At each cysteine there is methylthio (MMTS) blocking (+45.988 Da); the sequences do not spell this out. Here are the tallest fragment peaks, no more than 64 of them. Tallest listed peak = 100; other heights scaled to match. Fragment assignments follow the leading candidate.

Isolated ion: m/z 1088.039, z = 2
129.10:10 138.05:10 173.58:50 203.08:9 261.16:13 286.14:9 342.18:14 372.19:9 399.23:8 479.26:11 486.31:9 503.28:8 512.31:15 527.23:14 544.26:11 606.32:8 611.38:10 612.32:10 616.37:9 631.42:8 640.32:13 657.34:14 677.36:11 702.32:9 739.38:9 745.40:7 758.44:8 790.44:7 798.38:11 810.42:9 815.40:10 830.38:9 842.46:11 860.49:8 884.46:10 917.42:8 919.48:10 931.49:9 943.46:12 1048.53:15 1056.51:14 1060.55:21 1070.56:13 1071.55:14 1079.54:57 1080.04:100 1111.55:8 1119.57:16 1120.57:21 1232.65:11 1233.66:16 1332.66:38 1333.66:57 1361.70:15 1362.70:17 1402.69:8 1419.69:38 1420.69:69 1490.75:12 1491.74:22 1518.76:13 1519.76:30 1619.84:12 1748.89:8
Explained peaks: 261.16 -> y2; 503.28 -> y4; 616.37 -> y5; 745.40 -> y6; 1332.66 -> y12; 1419.69 -> y13; 1518.76 -> y14; 203.08 -> b2; 544.26 -> b5; 657.34 -> b6; 129.10 -> y1-H2O; 372.19 -> y3-H2O; 527.23 -> b5-NH3; 640.32 -> b6-NH3; 739.38 -> b7-NH3; 1079.54 -> precursor-NH3 2+; 342.18 -> int. LNN; 1080.04 -> precursor-NH3 2+ isotope; 1333.66 -> y12 isotope
Assignment: AMLNNLVSPSSGQMELLENK
Reliability: 90%
Modifications: none | Bonds covered: 9 of 19 | Neutral mass: 2174.063 Da

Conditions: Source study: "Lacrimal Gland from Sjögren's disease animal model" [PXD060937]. Biological source: Mus musculus. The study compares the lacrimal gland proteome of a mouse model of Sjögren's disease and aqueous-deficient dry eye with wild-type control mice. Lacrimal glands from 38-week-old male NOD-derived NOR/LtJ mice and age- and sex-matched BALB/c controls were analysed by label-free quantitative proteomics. Lacrimal glands lysed in 8 M urea buffer, sonicated; 200 µg protein digested with trypsin/Lys-C on S-Trap; nanoLC (C18, 120 min gradient) on Orbitrap Fusion, DDA top-20 HCD, label-free quantitation. Digestion enzyme: trypsin. Instrument = Orbitrap Fusion ETD; fragmentation = HCD.